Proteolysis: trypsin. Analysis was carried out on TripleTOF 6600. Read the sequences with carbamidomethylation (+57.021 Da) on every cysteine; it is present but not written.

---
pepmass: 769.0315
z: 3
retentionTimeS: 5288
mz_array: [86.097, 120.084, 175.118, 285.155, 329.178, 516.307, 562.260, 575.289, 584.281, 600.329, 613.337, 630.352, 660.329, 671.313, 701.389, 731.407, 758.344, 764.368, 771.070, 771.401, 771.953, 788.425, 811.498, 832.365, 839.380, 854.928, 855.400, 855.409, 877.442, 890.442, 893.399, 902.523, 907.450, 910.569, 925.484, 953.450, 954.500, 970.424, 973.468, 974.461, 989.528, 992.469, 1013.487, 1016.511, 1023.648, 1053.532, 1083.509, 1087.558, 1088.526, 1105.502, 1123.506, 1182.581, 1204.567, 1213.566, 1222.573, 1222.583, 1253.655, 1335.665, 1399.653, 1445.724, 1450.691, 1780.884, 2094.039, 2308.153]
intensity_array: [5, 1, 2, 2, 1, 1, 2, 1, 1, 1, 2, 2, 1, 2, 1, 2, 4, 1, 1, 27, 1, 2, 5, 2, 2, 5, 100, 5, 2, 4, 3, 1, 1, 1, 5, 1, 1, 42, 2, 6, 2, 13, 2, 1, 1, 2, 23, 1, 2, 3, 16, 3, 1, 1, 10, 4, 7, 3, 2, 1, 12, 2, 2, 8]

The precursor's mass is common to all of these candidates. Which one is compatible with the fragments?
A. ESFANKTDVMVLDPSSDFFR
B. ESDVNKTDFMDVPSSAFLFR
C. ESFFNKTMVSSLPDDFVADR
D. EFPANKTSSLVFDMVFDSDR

A, ESFANKTDVMVLDPSSDFFR. Looking at matched b and y ions, we get 17 for A, 3 for B, 2 for C and 3 for D.

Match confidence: very high, 99%
Peak assignments: 86.10 = imm L/I, 175.12 = y1, 562.26 = b10^2, 584.28 = y4, 671.31 = y5, 758.34 = y6, 764.37 = y13^2, 855.40 = y7, 893.40 = b8, 970.42 = y8, 974.46 = b9-H2O, 992.47 = b9, 1083.51 = y9, 1088.53 = y19^2, 1105.50 = b10-H2O, 1123.51 = b10, 1182.58 = y10, 1204.57 = b11-H2O, 1222.57 = b11, 1335.67 = b12, 1450.69 = b13